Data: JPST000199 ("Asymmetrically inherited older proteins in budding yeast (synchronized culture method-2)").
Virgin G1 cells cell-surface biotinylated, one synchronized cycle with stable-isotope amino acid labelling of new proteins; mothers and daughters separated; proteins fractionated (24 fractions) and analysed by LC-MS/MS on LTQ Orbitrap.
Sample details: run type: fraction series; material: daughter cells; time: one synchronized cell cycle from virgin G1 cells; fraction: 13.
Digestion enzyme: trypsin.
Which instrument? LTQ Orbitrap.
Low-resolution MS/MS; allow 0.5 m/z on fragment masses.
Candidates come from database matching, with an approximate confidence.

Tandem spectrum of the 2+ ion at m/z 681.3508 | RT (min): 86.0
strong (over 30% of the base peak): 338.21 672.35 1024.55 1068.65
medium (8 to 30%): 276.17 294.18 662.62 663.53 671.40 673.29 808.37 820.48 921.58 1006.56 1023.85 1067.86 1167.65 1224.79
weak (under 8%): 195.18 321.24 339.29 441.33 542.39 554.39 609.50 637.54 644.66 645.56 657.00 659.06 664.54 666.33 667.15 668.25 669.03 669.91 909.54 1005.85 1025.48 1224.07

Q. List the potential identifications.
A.
  HGVFTFLTDYR[+6.0201] (near certain)

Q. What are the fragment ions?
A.
* 195.18 = b2
* 276.17 = b3-18
* 294.18 = b3
* 542.39 = b5
* 671.40 = b6-18
* 672.35 = prec-18^2
* 820.48 = y6
* 921.58 = y7
* 1068.65 = y8
* 1167.65 = y9
* 1224.79 = y10

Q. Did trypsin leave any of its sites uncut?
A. No missed cleavages.

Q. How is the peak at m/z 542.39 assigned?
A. m/z 542.39 is labelled b5, which refers to the first 5 residues (HGVFT), charge 1+.

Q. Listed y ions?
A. y6, y7, y8, y9 and y10.

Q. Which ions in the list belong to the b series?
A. b2, b3 and b5.